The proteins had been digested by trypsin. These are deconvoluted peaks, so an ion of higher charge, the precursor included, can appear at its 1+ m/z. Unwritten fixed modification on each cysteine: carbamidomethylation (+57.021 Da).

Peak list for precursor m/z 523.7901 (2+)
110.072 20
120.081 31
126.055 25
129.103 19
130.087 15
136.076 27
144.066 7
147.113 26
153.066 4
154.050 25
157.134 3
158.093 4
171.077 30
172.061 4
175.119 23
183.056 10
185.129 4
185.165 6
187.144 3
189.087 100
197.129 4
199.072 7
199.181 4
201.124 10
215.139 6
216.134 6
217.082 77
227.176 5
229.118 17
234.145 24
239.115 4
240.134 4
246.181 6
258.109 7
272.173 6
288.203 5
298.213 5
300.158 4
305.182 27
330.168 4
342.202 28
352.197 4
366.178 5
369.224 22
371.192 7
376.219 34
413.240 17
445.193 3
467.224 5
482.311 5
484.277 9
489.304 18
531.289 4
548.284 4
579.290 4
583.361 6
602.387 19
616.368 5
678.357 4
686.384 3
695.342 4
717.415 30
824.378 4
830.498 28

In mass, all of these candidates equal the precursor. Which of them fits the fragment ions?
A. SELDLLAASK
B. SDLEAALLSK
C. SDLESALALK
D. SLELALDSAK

Best fit: A
Match counts for b and y ions: 11 for A, 4 for B, 3 for C and 5 for D.

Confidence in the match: 99%
Peak labels: {"147.113": "y1", "234.145": "y2", "305.182": "y3", "376.219": "y4", "489.304": "y5", "602.387": "y6", "717.415": "y7", "830.498": "y8", "217.082": "b2", "330.168": "b3", "445.193": "b4", "129.103": "y1-H2O", "130.087": "y1-NH3", "216.134": "y2-H2O", "199.072": "b2-H2O", "189.087": "a2", "157.134": "internal-LA-CO", "185.129": "internal-LA", "199.181": "internal-LL-CO", "201.124": "internal-LD-CO", "227.176": "internal-LL", "229.118": "internal-LD", "298.213": "internal-LLA", "342.202": "internal-LDL", "413.240": "internal-DLLA"}